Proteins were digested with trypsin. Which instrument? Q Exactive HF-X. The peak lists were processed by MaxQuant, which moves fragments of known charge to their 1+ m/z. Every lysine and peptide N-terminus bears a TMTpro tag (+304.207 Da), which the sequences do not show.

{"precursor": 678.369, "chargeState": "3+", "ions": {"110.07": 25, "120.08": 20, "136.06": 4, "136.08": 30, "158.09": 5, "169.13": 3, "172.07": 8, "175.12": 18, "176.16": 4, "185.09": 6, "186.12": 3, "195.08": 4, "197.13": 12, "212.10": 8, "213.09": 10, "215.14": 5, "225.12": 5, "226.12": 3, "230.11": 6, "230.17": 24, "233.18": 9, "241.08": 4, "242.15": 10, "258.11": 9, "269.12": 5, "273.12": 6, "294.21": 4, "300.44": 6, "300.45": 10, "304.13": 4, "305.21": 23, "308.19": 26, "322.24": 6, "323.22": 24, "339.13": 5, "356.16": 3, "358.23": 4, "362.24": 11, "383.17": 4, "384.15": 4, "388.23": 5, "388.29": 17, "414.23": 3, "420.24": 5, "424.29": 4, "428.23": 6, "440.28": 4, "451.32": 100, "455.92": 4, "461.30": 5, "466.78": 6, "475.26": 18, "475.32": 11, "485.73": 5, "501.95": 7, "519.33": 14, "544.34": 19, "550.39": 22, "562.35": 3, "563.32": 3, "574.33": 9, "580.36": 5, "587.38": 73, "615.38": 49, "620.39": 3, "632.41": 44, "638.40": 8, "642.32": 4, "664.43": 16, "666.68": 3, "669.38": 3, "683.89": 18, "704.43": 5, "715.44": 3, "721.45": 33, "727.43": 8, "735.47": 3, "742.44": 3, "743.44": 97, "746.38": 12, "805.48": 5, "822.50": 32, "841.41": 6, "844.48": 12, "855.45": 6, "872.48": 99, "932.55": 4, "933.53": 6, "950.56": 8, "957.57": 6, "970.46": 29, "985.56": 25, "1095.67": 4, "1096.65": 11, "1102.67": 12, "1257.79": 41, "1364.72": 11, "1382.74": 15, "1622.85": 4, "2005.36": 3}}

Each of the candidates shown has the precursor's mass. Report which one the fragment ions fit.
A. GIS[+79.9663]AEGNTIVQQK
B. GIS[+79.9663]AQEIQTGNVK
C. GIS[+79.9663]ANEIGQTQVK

B, sequence GIS[+79.9663]AQEIQTGNVK.

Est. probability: 0.99
Assigned peaks: 172.07 (internal-GN), 212.10 (internal-QT-H2O), 230.11 (internal-QT), 242.15 (internal-IQ), 258.11 (internal-QE), 273.12 (internal-TGN), 305.21 (intact tag), 362.24 (b1), 451.32 (y1), 466.78 (y6-H2O 2+), 475.32 (b2), 544.34 (b3-H3PO4), 550.39 (y2), 615.38 (b4-H3PO4), 642.32 (b3), 664.43 (y3), 704.43 (y4-NH3), 721.45 (y4), 743.44 (b5-H3PO4), 805.48 (y5-NH3), 822.50 (y5), 841.41 (b5), 872.48 (b6-H3PO4), 932.55 (y6-H2O), 933.53 (y6-NH3), 950.56 (y6), 970.46 (b6), 985.56 (b7-H3PO4)